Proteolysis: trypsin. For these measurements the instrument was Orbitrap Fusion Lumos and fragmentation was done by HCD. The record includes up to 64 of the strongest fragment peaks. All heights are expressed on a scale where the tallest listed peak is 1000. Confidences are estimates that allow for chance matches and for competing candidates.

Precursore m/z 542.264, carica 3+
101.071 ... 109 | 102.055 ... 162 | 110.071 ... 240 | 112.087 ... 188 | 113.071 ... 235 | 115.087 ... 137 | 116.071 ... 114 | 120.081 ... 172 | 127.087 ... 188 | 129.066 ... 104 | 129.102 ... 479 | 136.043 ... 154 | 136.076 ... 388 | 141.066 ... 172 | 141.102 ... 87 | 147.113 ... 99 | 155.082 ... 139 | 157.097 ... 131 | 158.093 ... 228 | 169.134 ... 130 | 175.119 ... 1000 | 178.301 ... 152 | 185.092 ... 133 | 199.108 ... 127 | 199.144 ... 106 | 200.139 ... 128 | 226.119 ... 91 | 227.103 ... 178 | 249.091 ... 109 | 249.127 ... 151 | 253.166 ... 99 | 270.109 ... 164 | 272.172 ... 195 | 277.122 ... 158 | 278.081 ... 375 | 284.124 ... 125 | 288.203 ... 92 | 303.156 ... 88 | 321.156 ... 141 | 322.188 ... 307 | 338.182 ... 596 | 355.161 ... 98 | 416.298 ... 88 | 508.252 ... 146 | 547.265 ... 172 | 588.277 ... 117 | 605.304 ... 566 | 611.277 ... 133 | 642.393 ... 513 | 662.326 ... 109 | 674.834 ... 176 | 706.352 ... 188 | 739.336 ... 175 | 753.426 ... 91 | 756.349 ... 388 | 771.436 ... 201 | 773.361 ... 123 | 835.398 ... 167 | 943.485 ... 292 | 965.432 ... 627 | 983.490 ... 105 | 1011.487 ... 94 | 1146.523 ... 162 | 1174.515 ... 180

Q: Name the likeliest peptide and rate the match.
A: IM(diox)NLRPEQSGEYR (0.90)

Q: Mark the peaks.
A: 101.071 imm. Q, 102.055 imm. E, 112.087 imm. R-NH3, 136.076 imm. Y, 158.093 y1-NH3, 175.119 y1, 249.127 a2, 277.122 b2, 321.156 y2-NH3, 338.182 y2, 355.161 int(PEQ), 547.265 int(M(diox)NLR), 611.277 y5, 674.834 y11++, 739.336 y6, 756.349 y12++, 965.432 y8

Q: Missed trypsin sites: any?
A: Zero missed sites.

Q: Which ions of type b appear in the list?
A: b2.

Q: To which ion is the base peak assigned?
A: The ion y1 accounts for m/z 175.119: the last residue (R), charge 1+.

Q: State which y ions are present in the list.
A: y1, y2, y5, y6, y8, y11 and y12.